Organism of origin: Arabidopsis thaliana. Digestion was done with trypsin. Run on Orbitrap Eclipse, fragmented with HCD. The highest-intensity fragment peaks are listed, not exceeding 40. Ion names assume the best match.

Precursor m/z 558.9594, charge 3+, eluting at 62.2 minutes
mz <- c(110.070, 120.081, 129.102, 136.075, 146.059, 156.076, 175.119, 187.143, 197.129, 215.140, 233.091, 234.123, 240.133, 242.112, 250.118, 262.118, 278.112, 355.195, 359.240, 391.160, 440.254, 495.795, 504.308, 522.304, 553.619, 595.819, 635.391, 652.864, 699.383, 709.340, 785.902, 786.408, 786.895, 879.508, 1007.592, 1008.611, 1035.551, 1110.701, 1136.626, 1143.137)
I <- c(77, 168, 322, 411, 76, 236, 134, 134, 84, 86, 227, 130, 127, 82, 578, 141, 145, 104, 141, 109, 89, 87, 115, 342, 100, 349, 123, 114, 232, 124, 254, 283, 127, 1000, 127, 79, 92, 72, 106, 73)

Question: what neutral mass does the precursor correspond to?
Taking the proton mass 1.00728 off the m/z and then multiplying by 3 gives 1673.856 Da.

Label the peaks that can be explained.
175.119 y1 +R, 359.240 y3 +LA, 522.304 y4 +Y, 635.391 y5 +L, 879.508 y7 +PF, 440.254 y7++, 1007.592 y8 +K, 504.308 y8++, 1136.626 y9 +E, 699.383 y11++ +NF, 278.112 b2 +NY, 495.795 y8-NH3++, 250.118 a2, 234.123 int(NF-CO), 262.118 int(NF), 355.195 int(EKP), 391.160 int(NFE), 120.081 imm F, 136.075 imm Y

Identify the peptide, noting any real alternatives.
NYNFEKPFLYLAR
Probability: 99%
Next best: none close

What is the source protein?
GTP-binding nuclear protein Ran-1 (RAN1, P41916), residues 157 to 169 (other genes whose proteins hold it: 5).

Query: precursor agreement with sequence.
Computed m/z 558.9595, giving -0.1 ppm error.

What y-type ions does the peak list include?
y1, y3, y4, y5, y7, y8, y9 and y11.